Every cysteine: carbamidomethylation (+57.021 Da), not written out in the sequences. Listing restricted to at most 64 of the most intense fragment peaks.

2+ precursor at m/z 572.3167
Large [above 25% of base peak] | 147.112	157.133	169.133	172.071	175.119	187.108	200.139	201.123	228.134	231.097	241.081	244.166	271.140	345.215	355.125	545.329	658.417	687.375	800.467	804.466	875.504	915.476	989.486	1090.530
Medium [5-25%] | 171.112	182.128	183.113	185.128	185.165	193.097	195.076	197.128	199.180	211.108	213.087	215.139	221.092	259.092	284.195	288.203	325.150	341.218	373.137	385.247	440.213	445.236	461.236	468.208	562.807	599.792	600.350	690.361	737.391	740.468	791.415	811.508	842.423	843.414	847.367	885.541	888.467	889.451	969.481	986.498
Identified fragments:
  244.166 y2
  355.125 b3-H2O
  545.329 y5
  147.112 y1
  345.215 y3
  658.417 y6
  241.081 b2-H2O
  231.097 a2
  341.218 internal NLI
  468.208 b4-H2O
  373.137 b3
  259.092 b2
  885.541 y8
Plausible peptides:
1) EENLISITPK (firm)
Calculated monoisotopic mass: 1142.6183 Da; Precursor error: +0.5 ppm; Cleavages seen: 7 of 9; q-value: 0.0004; Neutral mass: 1142.619 Da; Order not fixed by the main ion series: S6-I7

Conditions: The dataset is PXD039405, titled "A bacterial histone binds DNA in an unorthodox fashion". Experimental condition: organism: Bdellovibrio bacteriovorus; material: cells; extract: whole cell extract; method: Q Exactive, HCD, 120 min gradient. Enzyme used for proteolysis: trypsin. The data were collected using HCD fragmentation.